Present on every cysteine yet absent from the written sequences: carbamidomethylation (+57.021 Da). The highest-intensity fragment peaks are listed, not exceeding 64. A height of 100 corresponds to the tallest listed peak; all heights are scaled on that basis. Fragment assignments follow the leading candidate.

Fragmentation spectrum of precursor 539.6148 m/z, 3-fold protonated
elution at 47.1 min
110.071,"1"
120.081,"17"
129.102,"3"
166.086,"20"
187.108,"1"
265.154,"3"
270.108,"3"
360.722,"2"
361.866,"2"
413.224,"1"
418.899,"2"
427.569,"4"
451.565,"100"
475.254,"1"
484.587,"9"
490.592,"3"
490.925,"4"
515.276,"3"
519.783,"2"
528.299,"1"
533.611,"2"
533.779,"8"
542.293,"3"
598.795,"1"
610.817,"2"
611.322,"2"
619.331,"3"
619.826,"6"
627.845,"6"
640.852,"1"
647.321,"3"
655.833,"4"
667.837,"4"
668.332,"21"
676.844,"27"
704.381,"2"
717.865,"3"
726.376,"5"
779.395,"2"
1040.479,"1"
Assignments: y1 at 166.086, y2 at 265.154, b6++ at 360.722, b9++ at 542.293, b11++ at 619.331, b12++ at 676.844, b13++ at 726.376, b9-NH3++ at 533.779, b11-NH3++ at 610.817, b12-H2O++ at 667.837, b12-NH3++ at 668.332, b13-NH3++ at 717.865, precursor-H2O+++ at 533.611, PGD internal at 270.108, imm F at 120.081, b11-NH3++ isotope at 611.322
Assignment: RRPPGREAYPGDVF 0.90
PTMs: none; Precursor error: +0.4 ppm; Explained intensity: 44%; Backbone bonds with an ion: 5 of 13; From protein: ATP synthase F(1) complex subunit alpha, mitochondrial (ATP5F1A, P25705); Organism: Homo sapiens; Observed mass: 1615.823 Da; Residues whose order the peaks leave open: R1-R6, E7-Y9, P10-G11

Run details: The sample analysed here came from Homo sapiens. Sample details: material: prefrontal cortex, sarkosyl-insoluble filament extract; clinical group: FTLD-TDP type C; extract: sarkosyl-insoluble, chymotrypsin digest; fraction: 4. Peptides were produced with chymotrypsin as the protease. Acquisition details: instrument Q Exactive Plus, fragmentation HCD.